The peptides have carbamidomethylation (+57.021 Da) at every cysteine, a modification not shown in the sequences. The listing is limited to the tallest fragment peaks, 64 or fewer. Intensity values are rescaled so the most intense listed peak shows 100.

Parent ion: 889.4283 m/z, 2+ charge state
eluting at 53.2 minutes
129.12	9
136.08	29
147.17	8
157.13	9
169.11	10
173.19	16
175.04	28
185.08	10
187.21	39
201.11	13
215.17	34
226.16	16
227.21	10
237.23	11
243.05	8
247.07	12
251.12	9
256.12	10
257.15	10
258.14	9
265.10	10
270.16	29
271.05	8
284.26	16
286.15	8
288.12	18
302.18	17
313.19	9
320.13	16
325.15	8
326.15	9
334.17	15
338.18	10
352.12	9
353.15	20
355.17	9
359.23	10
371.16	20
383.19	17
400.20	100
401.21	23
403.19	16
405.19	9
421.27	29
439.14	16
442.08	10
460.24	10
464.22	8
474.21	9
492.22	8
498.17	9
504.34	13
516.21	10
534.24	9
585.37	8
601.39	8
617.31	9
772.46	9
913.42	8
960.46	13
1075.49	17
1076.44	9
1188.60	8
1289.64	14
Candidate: SSLAETLDSTGSLDPQR isolated at M+1 (0.70); else none of these (0.30)
Peak identities:
a_2 147.17
y_1-H2O or b_2-H2O 157.13
b_2 or y_1 175.04
b_3-H2O 270.16
y_2-NH3 286.15
b_3 288.12
b_4 359.23
y_3-NH3 383.19
y_3 400.20
y_3 M+1 401.21
a_5 460.24
y_4-NH3 498.17
y_7 772.46
y_9 960.46
y_10 1075.49
y_10 M+1 1076.44
y_11 1188.60
y_12 1289.64

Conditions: Origin (species): Homo sapiens. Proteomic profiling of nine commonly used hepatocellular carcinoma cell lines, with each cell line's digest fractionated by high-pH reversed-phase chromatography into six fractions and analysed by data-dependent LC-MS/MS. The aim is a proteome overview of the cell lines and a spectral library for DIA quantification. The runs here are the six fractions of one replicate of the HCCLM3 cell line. Sample details: run type: fraction series; strain: HCCLM3; material: cultured cells; health: hepatocellular carcinoma; medium: DMEM with 10% fetal bovine serum; extract: whole-cell lysate tryptic peptides, high-pH reversed-phase fractionated; fraction: 3. Proteins were proteolysed with trypsin. Which instrument and fragmentation? Q Exactive HF and HCD. The fragment scans are low resolution (about ±0.5 m/z).